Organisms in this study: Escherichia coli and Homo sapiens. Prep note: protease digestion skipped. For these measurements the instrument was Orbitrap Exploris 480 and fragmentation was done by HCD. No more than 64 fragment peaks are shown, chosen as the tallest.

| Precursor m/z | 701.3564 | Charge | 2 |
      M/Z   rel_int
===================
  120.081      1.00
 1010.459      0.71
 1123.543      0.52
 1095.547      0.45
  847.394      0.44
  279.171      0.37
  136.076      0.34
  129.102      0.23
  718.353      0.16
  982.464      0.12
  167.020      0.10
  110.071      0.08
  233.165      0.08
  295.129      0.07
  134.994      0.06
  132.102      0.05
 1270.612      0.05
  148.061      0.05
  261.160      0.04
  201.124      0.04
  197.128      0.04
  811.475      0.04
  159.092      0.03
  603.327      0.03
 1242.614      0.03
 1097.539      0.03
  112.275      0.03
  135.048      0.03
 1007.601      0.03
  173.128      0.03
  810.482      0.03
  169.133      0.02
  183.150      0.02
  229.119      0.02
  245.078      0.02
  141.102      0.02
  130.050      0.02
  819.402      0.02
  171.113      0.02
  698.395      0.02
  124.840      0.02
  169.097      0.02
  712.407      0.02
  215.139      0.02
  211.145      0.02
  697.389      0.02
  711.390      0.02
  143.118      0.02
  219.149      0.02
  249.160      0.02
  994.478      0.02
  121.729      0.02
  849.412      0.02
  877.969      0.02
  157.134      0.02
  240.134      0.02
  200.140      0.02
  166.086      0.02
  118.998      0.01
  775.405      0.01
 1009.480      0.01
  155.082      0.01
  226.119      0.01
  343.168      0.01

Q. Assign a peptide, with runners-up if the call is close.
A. {"ARDFLDEYIFL": 0.99}

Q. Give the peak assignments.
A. 120.081: immonium F, 132.102: y1, 136.076: immonium Y, 201.124: int LD-CO, 229.119: int LD, 245.078: int DE, 261.160: y2-H2O, 279.171: y2, 603.327: b5, 718.353: b6, 819.402: a7, 847.394: b7, 982.464: a8, 1010.459: b8, 1095.547: a9, 1123.543: b9, 1242.614: a10, 1270.612: b10

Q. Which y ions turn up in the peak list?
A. y1 and y2.

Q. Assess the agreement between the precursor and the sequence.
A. The error is +0.4 ppm relative to the theoretical m/z of 701.3561.